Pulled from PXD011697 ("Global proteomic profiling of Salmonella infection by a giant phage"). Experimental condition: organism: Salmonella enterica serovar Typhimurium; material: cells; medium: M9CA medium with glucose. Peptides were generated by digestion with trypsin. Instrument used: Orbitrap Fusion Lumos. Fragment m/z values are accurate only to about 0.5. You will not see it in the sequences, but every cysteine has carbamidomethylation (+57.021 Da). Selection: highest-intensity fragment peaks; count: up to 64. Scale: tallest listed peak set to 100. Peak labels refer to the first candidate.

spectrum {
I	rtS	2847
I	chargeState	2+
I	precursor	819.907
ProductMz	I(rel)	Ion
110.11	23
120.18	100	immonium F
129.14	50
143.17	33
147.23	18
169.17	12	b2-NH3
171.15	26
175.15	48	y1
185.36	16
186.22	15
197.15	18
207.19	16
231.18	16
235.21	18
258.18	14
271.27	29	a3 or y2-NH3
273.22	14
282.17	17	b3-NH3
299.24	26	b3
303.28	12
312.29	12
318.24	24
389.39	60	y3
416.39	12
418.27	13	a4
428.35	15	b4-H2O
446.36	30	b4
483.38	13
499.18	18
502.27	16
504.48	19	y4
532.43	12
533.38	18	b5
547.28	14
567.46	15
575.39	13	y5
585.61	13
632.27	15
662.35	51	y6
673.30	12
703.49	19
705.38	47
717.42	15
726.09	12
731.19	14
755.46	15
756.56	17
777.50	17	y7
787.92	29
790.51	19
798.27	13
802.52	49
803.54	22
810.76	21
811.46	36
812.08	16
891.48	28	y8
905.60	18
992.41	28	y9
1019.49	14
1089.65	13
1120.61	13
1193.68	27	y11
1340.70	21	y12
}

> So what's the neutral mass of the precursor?
The value is 1637.799 Da, the product of (m/z − 1.00728) and 2.

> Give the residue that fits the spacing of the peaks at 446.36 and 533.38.
With a residue mass of 87.03, serine (S) matches the gap of 87.02.

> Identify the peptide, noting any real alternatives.
- KGIFSNTNDSADTLR (99%)

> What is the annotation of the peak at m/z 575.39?
m/z 575.39, ion y5, the last 5 residues (ADTLR), charge 1+.

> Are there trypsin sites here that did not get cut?
Missed sites: 1, after K1.

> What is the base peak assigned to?
The peak at m/z 120.18 belongs to immonium F, i.e. the immonium ion of phenylalanine.